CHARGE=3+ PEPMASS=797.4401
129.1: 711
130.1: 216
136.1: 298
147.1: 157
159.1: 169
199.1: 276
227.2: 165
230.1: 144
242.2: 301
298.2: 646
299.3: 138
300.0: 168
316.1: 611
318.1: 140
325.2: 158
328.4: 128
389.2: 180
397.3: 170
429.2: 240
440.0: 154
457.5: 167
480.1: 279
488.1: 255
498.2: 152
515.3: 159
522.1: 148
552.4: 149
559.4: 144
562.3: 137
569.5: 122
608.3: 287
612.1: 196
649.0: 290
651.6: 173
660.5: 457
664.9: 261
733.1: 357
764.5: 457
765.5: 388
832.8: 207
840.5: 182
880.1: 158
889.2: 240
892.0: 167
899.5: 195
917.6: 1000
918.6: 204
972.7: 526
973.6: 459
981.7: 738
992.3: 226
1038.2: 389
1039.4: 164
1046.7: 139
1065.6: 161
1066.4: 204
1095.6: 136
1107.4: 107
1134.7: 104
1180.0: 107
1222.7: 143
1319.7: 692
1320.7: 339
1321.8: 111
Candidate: DSLIQGNGGTKPPAVDKPAILGNK (0.90)
Chemical formula: C104H176N30O34 | Calculated monoisotopic mass: 2389.2965 Da | Mass error: +0.8 ppm | Backbone bonds with an ion: 10 of 23 | Source protein: RanBP-type and C3HC4-type zinc finger-containing protein 1 (LOC108695474, A0A8J1L4Y5) | Protein positions: 111-134 | Protein's organism: Xenopus laevis | Order taken from the database: D1-L3, N7-K11, P13-D16, K17-L21
Peak labels:
- 147.1: y1
- 318.1: y3
- 840.5: y8
- 1222.7: y12
- 1319.7: y13
- 660.5: y13^2
- 889.2: y18^2
- 917.6: y19^2
- 981.7: y20^2
- 1038.2: y21^2
- 316.1: b3
- 429.2: b4
- 1065.6: b22^2
- 129.1: y1-18
- 298.2: b3-18
- 612.1: y12^2 or y19^3
- 1320.7: y13+i

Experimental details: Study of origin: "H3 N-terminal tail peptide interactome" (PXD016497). Organism: Xenopus laevis. Sample conditions: material: egg extract; extract: biotinylated H3.3 N-terminal tail peptide pull-down, streptavidin beads. Protease used: trypsin. MS instrument: Orbitrap Fusion | fragmentation: HCD. Expect fragment mass errors of up to 0.5 m/z.